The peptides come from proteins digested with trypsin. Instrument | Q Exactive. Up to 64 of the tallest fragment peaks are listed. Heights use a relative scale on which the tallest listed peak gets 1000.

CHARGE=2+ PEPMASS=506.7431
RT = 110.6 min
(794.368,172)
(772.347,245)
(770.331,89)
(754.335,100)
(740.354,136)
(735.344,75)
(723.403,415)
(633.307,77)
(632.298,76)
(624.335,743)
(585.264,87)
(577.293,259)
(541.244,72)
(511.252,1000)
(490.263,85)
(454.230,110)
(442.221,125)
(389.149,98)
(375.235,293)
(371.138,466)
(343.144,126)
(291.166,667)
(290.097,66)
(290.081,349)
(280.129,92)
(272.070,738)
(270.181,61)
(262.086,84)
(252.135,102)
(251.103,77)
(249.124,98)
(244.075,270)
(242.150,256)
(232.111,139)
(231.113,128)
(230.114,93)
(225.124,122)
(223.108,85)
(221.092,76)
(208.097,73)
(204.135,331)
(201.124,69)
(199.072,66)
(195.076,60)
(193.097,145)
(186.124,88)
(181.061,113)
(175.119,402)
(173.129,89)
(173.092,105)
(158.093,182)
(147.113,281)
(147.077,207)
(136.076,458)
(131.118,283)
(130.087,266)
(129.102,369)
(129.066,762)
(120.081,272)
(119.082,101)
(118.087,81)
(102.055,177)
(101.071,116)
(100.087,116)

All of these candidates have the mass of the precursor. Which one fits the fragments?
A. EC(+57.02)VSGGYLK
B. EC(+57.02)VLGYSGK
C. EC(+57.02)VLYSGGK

Candidate B, EC(+57.02)VLGYSGK.

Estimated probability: 99%
Identified fragments:
| m/z | ion |
|---|---|
| 511.25 | y5 |
| 624.34 | y6 |
| 272.07 | b2-H2O |
| 291.17 | y3 |
| 371.14 | b3-H2O |
| 136.08 | Y immonium |
| 723.40 | y7 |
| 129.10 | y1-H2O |
| 290.08 | b2 |
| 204.14 | y2 |
| 147.11 | y1 |
| 130.09 | y1-NH3 |
| 102.06 | a1 |
| 193.10 | internal-GY-CO |
| 442.22 | y8²⁺ |
| 454.23 | y4 |
| 389.15 | b3 |
| 186.12 | y2-H2O |
| 223.11 | internal-YS-CO |
| 262.09 | a2 |
| 251.10 | internal-YS |
| 221.09 | internal-GY |
| 541.24 | b5-H2O |
| 270.18 | internal-VLG |